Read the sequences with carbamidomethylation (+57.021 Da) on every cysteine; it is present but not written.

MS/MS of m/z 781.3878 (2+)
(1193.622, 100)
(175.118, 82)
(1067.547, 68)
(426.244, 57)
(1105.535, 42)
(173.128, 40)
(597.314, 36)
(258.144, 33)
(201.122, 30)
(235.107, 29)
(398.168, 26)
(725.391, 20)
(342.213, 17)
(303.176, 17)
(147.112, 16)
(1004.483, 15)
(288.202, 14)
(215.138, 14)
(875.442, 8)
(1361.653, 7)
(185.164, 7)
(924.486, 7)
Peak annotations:
175.118 y1
288.202 y2
875.442 y7
1004.483 y8
1105.535 y9
1361.653 y12
201.122 b2
258.144 b3
173.128 a2
Candidate: SIGAQTEDETIELR
Probability correct: 0.99
Mods: none | Chemical formula: C64H108N18O27 | Mass error: -1.3 ppm | Share of listed intensity explained: 40% | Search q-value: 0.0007 | Neutral mass: 1560.761 Da | Order taken from the database: S1-I2, A4-Q5, D8-E12

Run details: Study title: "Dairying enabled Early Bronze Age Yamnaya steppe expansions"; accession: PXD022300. Conditions of this sample: organism: Homo sapiens; material: dental calculus (ancient). Proteolytic enzyme: trypsin. Mass spectrometer used: Q Exactive HF.